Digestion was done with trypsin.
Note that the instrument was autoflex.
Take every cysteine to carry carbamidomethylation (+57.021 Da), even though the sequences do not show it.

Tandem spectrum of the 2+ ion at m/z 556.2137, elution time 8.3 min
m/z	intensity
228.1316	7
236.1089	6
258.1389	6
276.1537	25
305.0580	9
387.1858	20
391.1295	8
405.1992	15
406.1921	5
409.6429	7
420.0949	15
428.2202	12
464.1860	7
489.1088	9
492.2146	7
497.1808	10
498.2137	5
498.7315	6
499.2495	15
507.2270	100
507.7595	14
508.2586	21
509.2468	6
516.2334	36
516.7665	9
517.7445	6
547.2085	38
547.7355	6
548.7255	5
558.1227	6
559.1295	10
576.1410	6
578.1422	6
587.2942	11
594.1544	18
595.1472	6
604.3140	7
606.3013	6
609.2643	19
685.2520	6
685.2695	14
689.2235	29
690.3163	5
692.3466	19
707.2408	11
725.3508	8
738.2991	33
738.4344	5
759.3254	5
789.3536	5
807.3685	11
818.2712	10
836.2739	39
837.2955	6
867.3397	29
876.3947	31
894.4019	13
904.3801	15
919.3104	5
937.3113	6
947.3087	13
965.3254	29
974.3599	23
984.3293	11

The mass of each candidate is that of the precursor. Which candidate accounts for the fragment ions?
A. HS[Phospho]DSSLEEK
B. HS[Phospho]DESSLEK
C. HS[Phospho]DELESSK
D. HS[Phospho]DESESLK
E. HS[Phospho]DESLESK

Option: A; peptide: HS[Phospho]DSSLEEK.

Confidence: very strong, 99%
Identified fragments:
* 276.1537 = y2
* 387.1858 = y3-H2O
* 405.1992 = y3
* 409.6429 = b7-H2O^2+
* 420.0949 = b3
* 489.1088 = b4-H2O
* 507.2270 = p-H3PO4^2+
* 547.2085 = p-H2O^2+
* 576.1410 = b5-H2O
* 587.2942 = y5-H2O
* 594.1544 = b5
* 609.2643 = b6-H3PO4
* 689.2235 = b6-H2O
* 692.3466 = y6
* 707.2408 = b6
* 738.2991 = b7-H3PO4
* 789.3536 = y7-H2O
* 807.3685 = y7
* 818.2712 = b7-H2O
* 836.2739 = b7
* 867.3397 = b8-H3PO4
* 876.3947 = y8-H3PO4
* 947.3087 = b8-H2O
* 965.3254 = b8
* 974.3599 = y8